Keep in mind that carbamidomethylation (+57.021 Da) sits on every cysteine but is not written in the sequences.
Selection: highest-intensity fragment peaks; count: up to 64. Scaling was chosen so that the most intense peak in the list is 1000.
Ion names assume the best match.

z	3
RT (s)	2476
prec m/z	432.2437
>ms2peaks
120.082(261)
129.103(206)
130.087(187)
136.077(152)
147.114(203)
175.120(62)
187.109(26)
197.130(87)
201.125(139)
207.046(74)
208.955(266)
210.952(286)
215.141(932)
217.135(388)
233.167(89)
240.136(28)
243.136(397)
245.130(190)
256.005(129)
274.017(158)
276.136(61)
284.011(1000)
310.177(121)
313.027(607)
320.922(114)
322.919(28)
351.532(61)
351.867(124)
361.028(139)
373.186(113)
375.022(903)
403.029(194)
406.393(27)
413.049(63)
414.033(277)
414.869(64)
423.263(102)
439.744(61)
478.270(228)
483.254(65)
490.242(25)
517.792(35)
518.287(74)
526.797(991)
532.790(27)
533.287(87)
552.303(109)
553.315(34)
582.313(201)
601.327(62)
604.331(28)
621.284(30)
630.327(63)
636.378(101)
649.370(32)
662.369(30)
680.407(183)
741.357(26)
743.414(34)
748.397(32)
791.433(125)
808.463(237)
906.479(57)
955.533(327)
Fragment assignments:
526.80: y8++
215.14: a2
243.14: b2
217.14: PF-CO internal
955.53: y7
120.08: F immonium
808.46: y6
478.27: y7++
129.10: y1-H2O
147.11: y1
582.31: y9-H2O++
245.13: PF internal
130.09: y1-NH3
680.41: y5
136.08: Y immonium
791.43: y6-NH3
310.18: y2
552.30: y4
423.26: y3
518.29: y8-NH3++
630.33: PFQKE internal
351.53: y8+++
276.14: FQ internal
517.79: y8-H2O++
743.41: b6
Call: LEPFQKELYK 0.99
Molecular formula: C62H95N13O17
Monoisotopic mass: 1293.6969 Da
Matched intensity: 51%
Protein: Zinc finger protein 483 (ZNF483, Q8TF39)
Residues: 187-196
Species: Homo sapiens
Measured neutral mass: 1293.709 Da
Order not shown by the fragments: L1-E2

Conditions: The biological material was derived from Homo sapiens. Digested with trypsin. The fragments were produced by HCD.